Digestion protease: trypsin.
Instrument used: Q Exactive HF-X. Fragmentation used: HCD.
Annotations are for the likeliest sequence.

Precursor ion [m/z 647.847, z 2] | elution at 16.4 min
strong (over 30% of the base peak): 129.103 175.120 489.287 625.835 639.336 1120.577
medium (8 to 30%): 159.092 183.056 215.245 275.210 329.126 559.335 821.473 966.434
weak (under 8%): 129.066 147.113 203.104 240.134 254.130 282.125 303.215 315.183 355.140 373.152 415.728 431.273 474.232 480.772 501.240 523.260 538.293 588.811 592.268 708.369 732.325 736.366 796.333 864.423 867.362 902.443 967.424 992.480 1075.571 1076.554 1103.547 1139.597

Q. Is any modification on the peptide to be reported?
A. No modification to report.

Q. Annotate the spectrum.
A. 175.120 (y1 +R), 303.215 (y2 +K), 431.273 (y3 +Q), 559.335 (y4 +Q), 821.473 (y6 +YV), 489.287 (y7 2+ +R), 203.104 (b2 +TT), 474.232 (b4 +DR), 736.366 (b6 +YV), 864.423 (b7 +Q), 992.480 (b8 +Q), 1120.577 (b9 +K), 480.772 (y7-NH3 2+), 1075.571 (y8-NH3), 538.293 (y8-NH3 2+), 588.811 (y9-NH3 2+), 1103.547 (b9-NH3), 708.369 (a6), 639.336 (p-NH3 2+)

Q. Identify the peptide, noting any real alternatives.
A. TTDRYVQQKR (secure)

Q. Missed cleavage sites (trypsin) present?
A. The number of missed sites is 2: after R4 and K9.

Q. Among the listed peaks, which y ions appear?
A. y1, y2, y3, y4, y6 and y7.

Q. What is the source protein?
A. Metastasis-associated protein MTA1 (Mta1, Q8K4B0), residues 332 to 341 (not unique: other genes encoding it, 1).